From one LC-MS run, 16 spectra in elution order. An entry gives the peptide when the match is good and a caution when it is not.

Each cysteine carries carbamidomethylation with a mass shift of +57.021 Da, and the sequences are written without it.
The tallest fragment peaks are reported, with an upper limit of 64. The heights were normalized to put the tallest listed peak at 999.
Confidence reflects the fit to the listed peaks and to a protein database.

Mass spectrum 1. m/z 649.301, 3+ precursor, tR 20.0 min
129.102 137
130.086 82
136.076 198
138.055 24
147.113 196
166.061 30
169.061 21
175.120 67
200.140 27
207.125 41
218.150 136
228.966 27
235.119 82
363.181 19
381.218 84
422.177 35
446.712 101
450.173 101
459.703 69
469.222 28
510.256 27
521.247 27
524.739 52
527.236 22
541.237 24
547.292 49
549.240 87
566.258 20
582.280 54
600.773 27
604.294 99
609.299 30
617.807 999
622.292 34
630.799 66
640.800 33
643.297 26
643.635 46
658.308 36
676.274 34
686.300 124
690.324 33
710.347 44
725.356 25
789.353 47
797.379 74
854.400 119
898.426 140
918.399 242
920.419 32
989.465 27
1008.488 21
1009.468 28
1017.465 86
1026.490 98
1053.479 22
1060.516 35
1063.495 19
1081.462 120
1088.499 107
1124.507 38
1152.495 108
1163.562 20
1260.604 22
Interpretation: AD(-18.01)GSHVHPHQTSYGISDR (leaning); ADGS(-18.01)HVHPHQTSYGISDR (doubtful)
The doubt is over which residue is modified.
Identified fragments under the best match:
| m/z | ion |
|---|---|
| 136.076 | imm(Y) |
| 169.061 | b2 |
| 175.120 | y1 |
| 363.181 | PHQ internal |
| 422.177 | a5 |
| 450.173 | b5 |
| 521.247 | a6 |
| 524.739 | b10 2+ |
| 547.292 | y5 |
| 549.240 | b6 |
| 566.258 | b11-H2O 2+ |
| 582.280 | y10 2+ |
| 622.292 | y11-NH3 2+ |
| 630.799 | y11 2+ |
| 643.297 | prec-H2O 3+ |
| 643.635 | prec-NH3 3+ |
| 658.308 | a7 |
| 686.300 | b7 |
| 690.324 | y12-H2O 2+ |
| 710.347 | y6 |
| 797.379 | y7 |
| 898.426 | y8 |
| 920.419 | b9 |
| 1008.488 | y9-H2O |
| 1009.468 | y9-NH3 |
| 1026.490 | y9 |
| 1163.562 | y10 |
| 1260.604 | y11 |

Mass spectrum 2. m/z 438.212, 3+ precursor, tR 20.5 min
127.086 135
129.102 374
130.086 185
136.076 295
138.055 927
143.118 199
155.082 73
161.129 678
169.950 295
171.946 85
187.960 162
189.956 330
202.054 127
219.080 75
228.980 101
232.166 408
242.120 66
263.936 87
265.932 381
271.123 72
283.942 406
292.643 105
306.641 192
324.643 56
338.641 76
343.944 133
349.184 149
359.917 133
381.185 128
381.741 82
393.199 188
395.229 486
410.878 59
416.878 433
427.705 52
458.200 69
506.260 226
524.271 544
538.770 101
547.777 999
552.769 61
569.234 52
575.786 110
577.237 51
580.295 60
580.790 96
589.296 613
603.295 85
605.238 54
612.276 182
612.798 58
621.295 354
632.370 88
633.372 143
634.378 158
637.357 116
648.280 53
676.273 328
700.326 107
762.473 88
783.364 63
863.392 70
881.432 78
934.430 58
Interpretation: unknown

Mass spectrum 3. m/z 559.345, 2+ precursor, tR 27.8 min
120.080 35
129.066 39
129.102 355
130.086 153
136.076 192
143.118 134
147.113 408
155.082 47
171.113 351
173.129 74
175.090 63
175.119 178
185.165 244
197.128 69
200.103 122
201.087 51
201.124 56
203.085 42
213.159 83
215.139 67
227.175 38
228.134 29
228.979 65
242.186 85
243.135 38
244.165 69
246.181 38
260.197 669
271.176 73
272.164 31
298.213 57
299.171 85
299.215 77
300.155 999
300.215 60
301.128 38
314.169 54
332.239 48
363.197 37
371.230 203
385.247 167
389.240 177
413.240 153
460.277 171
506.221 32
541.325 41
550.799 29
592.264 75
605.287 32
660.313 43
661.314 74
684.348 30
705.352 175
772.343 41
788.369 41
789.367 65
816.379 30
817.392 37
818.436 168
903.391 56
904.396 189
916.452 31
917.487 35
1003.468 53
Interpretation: unknown

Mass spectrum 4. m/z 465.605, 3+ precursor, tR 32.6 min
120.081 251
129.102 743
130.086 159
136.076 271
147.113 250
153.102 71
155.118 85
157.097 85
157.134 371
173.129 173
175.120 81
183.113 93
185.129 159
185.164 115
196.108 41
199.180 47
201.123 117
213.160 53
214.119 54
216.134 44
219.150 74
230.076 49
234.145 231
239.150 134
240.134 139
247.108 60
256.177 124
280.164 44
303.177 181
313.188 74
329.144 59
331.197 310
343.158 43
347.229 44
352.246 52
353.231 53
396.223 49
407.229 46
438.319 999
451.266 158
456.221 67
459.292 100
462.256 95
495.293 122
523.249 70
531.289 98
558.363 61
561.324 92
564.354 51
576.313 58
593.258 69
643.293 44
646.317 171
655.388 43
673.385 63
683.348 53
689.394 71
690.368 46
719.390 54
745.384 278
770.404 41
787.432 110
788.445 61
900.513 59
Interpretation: T(-18.01)VGVGVINDVKPSK (leaning)
Identified fragments:
| m/z | ion |
|---|---|
| 129.102 | y1-H2O |
| 130.086 | y1-NH3 |
| 147.113 | y1 |
| 155.118 | a2 |
| 157.097 | y3-H2O 2+ |
| 183.113 | b2 |
| 214.119 | GVG internal |
| 216.134 | y2-H2O |
| 234.145 | y2 |
| 240.134 | b3 |
| 313.188 | y3-H2O |
| 329.144 | NDV internal |
| 331.197 | y3 |
| 343.158 | IND internal |
| 396.223 | b5 |
| 459.292 | y4 |
| 495.293 | b6 |
| 558.363 | y5 |
| 673.385 | y6 |
| 770.404 | y7-NH3 |
| 787.432 | y7 |
| 900.513 | y8 |

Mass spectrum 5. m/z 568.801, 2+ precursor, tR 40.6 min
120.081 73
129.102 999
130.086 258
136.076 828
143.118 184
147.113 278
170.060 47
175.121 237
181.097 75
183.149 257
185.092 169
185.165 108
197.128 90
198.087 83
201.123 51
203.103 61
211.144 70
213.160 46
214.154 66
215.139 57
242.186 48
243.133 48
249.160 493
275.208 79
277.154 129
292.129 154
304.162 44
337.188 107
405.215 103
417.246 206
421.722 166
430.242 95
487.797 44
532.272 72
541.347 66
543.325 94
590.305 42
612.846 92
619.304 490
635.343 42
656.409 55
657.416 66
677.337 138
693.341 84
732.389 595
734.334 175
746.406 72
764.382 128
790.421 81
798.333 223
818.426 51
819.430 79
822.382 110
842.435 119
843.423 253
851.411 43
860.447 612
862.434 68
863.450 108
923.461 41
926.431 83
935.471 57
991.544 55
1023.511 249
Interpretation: IYQISDIER (confident)
Chemical formula: C50H81N13O17 | Bonds covered: 8 of 8 | Cleavage: one end was not made by the enzyme
Identified fragments:
| m/z | ion |
|---|---|
| 136.076 | imm(Y) |
| 175.121 | y1 |
| 201.123 | IS internal |
| 215.139 | IE-CO internal |
| 243.133 | IE internal |
| 249.160 | a2 |
| 277.154 | b2 |
| 292.129 | YQ internal |
| 304.162 | y2 |
| 405.215 | b3 |
| 417.246 | y3 |
| 421.722 | y7-H2O 2+ |
| 532.272 | y4 |
| 619.304 | y5 |
| 732.389 | y6 |
| 842.435 | y7-H2O |
| 843.423 | y7-NH3 |
| 860.447 | y7 |
| 1023.511 | y8 |

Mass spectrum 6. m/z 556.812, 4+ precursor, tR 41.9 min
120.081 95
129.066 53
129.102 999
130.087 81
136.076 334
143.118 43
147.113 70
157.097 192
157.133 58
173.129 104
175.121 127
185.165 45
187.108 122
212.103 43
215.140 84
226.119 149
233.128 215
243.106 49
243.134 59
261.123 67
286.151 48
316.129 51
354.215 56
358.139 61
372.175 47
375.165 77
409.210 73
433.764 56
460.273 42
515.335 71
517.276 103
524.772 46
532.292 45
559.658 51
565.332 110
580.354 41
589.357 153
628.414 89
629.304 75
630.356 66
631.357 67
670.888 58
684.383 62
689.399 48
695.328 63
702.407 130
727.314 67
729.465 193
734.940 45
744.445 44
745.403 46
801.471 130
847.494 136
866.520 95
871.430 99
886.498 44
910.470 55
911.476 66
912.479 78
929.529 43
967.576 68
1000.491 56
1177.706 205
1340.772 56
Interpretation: unknown

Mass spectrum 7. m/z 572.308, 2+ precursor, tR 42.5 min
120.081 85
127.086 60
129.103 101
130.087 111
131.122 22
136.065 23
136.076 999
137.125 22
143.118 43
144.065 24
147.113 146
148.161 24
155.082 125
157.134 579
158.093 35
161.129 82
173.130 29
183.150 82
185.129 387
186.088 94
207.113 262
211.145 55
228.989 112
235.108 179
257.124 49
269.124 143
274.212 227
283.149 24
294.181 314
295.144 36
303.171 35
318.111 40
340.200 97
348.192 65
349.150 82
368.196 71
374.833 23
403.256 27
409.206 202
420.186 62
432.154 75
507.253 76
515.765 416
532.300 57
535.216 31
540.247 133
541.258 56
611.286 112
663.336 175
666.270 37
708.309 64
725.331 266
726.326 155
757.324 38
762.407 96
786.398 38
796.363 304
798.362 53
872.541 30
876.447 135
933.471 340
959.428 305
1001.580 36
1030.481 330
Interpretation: IPGNVMEE(+14.02)IK (doubtful); IPGNVMEEIK(+14.02) (doubtful)
The doubt is over which residue is modified.
Identified fragments under the best match:
| m/z | ion |
|---|---|
| 129.103 | y1-H2O |
| 130.087 | y1-NH3 |
| 147.113 | y1 |
| 183.150 | a2 |
| 211.145 | b2 |
| 269.124 | PGN internal |
| 368.196 | PGNV internal |
| 403.256 | y3 |
| 507.253 | y9-NH3 2+ |
| 515.765 | y9 2+ |
| 532.300 | y4 |
| 663.336 | y5 |
| 762.407 | y6 |
| 876.447 | y7 |
| 933.471 | y8 |

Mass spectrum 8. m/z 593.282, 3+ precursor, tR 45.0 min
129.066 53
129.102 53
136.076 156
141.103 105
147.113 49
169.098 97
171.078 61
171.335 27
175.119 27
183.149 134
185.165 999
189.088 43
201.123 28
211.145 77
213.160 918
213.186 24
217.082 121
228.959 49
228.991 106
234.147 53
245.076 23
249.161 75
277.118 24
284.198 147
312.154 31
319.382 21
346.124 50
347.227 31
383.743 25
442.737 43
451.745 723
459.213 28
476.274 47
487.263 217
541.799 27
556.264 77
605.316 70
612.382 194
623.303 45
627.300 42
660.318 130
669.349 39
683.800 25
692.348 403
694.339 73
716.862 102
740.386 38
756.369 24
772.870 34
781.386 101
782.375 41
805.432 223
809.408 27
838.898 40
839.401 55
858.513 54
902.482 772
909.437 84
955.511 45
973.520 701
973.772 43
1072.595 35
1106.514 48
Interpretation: unassigned

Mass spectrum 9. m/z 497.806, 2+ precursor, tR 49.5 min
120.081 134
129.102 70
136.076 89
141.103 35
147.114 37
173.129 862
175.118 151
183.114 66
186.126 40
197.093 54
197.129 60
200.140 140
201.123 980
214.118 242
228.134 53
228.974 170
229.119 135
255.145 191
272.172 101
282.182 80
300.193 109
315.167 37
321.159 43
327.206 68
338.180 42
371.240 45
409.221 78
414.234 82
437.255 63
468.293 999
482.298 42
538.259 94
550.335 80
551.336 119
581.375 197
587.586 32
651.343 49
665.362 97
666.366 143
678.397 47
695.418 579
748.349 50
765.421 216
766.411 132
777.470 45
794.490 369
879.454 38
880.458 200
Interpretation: SLVNIPVPR (confident)
Chemical formula: C45H79N13O12 | Bonds covered: 7 of 8 | Cleavage: one end was not made by the enzyme
Identified fragments:
| m/z | ion |
|---|---|
| 173.129 | a2 |
| 175.118 | y1 |
| 183.114 | b2-H2O |
| 186.126 | VN-CO internal |
| 197.129 | PV internal |
| 200.140 | NI-CO internal |
| 201.123 | b2 |
| 214.118 | VN internal |
| 228.134 | NI internal |
| 255.145 | y2-NH3 |
| 272.172 | y2 |
| 282.182 | b3-H2O |
| 300.193 | b3 |
| 371.240 | y3 |
| 414.234 | b4 |
| 468.293 | y4 |
| 581.375 | y5 |
| 678.397 | y6-NH3 |
| 695.418 | y6 |
| 777.470 | y7-NH3 |
| 794.490 | y7 |

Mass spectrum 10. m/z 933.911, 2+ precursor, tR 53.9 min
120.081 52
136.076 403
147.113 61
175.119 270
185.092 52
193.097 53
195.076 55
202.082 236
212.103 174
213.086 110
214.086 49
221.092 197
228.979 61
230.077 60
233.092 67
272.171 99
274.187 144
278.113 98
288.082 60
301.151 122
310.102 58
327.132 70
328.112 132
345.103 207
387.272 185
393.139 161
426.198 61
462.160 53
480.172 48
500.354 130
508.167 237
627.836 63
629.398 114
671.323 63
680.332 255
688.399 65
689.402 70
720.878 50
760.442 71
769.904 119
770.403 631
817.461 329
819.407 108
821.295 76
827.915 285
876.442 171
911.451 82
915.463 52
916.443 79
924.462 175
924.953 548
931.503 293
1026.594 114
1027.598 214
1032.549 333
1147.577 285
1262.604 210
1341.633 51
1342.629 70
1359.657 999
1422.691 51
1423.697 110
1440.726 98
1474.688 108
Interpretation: unassigned

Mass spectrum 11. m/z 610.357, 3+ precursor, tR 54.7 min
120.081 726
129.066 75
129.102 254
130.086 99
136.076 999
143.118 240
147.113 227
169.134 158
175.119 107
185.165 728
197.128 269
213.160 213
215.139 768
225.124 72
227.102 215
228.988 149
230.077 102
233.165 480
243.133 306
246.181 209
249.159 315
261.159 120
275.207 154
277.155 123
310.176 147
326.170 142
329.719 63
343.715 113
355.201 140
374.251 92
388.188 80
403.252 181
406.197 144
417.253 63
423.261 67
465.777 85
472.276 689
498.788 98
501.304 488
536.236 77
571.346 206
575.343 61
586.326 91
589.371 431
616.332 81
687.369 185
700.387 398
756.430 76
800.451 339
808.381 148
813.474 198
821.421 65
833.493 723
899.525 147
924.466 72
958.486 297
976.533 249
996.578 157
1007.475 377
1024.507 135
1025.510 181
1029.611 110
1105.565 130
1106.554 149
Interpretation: YGLK(+14.02)IPFPVIADPEKK (leaning)
Identified fragments:
| m/z | ion |
|---|---|
| 120.081 | imm(F) |
| 129.102 | y1-H2O |
| 130.086 | y1-NH3 |
| 136.076 | imm(Y) |
| 147.113 | y1 |
| 275.207 | y2 |
| 343.715 | b6 2+ |
| 355.201 | PEK internal |
| 417.253 | b7 2+ |
| 465.777 | b8 2+ |
| 498.788 | y9 2+ |
| 501.304 | y4 |
| 589.371 | b5 |
| 616.332 | y5 |
| 687.369 | y6 |
| 800.451 | y7 |
| 833.493 | b7 |
| 899.525 | y8 |
| 996.578 | y9 |
| 1029.611 | b9 |

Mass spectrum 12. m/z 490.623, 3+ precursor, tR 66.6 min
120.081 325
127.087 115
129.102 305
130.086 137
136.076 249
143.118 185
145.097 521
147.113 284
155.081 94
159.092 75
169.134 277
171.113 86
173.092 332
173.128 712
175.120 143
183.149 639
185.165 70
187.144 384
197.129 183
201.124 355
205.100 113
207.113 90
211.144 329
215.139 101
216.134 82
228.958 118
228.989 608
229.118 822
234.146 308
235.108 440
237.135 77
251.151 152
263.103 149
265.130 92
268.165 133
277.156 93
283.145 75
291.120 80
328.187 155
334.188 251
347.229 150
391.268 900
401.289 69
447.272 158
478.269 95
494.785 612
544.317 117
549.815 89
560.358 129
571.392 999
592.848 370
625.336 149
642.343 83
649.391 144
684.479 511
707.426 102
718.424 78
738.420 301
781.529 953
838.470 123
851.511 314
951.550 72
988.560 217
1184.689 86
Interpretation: ATLPVHLIFMLSK (confident)
Chemical formula: C70H116N16O16S | Bonds covered: 11 of 12 | Cleavage: one end was not made by the enzyme
Identified fragments:
| m/z | ion |
|---|---|
| 120.081 | imm(F) |
| 129.102 | y1-H2O |
| 130.086 | y1-NH3 |
| 145.097 | a2 |
| 147.113 | y1 |
| 155.081 | b2-H2O |
| 173.092 | b2 |
| 216.134 | y2-H2O |
| 234.146 | y2 |
| 268.165 | b3-H2O |
| 334.188 | PVH internal |
| 347.229 | y3 |
| 447.272 | LPVH internal |
| 478.269 | y4 |
| 494.785 | y8 2+ |
| 544.317 | y9 2+ |
| 560.358 | PVHLI internal |
| 592.848 | y10 2+ |
| 625.336 | y5 |
| 649.391 | y11 2+ |
| 707.426 | PVHLIF internal |
| 738.420 | y6 |
| 851.511 | y7 |
| 988.560 | y8 |
| 1184.689 | y10 |

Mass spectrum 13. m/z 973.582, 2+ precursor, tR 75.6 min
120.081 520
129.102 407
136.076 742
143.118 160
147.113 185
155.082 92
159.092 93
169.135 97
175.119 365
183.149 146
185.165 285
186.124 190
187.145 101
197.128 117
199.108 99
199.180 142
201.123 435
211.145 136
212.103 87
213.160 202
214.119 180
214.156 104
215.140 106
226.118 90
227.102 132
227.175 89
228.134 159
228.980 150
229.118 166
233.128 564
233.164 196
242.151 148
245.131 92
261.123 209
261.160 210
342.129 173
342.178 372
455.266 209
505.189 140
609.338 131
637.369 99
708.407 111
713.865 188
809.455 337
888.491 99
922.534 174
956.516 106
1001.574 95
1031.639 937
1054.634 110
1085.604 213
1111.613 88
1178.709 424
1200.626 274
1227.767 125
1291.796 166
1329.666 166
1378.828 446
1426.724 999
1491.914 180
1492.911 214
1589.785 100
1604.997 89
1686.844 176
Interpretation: NVQLLSLFPPIH(+15.99)LGILR (doubtful); NVQLLSLFPP(+15.99)IHLGILR (doubtful); NVQLLSLFP(+15.99)PIHLGILR (doubtful)
The doubt is over which residue is modified.
Identified fragments under the best match:
| m/z | ion |
|---|---|
| 120.081 | imm(F) |
| 175.119 | y1 |
| 186.124 | a2 |
| 214.119 | b2 |
| 342.178 | b3 |
| 455.266 | b4 |
| 637.369 | b6-H2O |
| 1031.639 | y9 |
| 1178.709 | y10 |
| 1291.796 | y11 |
| 1378.828 | y12 |
| 1491.914 | y13 |
| 1492.911 | y13 13C |
| 1604.997 | y14 |

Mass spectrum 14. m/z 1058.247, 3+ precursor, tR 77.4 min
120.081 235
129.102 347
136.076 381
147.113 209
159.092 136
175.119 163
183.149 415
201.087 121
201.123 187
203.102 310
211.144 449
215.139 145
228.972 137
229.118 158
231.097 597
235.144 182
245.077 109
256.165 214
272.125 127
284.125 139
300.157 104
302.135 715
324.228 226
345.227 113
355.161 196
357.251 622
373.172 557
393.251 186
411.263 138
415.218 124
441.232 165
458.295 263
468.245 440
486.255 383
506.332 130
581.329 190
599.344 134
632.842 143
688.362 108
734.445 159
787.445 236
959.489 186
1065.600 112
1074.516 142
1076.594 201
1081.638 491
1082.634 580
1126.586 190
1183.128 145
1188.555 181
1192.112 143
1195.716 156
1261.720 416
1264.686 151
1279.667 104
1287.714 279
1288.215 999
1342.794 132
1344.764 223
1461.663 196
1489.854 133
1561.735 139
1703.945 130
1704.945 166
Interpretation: no reliable match

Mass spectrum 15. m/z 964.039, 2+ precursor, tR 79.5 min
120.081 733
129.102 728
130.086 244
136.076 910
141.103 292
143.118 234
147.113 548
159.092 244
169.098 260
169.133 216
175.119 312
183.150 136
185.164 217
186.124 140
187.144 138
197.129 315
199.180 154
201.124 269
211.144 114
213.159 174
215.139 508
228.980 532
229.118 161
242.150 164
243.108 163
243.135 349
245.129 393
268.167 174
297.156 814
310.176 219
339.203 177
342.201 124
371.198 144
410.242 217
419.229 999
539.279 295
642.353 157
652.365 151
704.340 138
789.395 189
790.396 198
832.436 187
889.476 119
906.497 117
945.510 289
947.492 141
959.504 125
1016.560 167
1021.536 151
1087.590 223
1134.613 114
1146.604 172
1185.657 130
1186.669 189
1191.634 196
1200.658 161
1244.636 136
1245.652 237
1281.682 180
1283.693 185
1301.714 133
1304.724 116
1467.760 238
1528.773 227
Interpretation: PAGLAAAAIYIAALLNEER (doubtful)
Identified fragments:
| m/z | ion |
|---|---|
| 136.076 | imm(Y) |
| 141.103 | a2 |
| 169.098 | b2 |
| 175.119 | y1 |
| 339.203 | b4 |
| 410.242 | b5 |
| 1191.634 | y10 |
| 1304.724 | y11 |

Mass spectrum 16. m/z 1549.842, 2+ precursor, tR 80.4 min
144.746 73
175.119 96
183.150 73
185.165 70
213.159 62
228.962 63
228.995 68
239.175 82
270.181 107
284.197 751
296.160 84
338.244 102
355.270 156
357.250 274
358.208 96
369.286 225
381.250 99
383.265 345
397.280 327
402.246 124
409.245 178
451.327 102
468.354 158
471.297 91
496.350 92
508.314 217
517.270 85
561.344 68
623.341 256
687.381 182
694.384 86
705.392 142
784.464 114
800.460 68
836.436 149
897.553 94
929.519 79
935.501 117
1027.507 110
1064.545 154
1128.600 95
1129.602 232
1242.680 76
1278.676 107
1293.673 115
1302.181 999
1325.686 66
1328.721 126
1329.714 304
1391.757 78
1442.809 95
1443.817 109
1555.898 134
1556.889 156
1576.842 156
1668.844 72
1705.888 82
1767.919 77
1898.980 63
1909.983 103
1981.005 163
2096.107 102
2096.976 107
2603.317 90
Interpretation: no confident match

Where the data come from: The sample: organism: Metallosphaera javensis; material: whole cells; treatment: none (host monoculture). Proteolytic enzyme: trypsin. These are HCD spectra acquired on Orbitrap Exploris 480.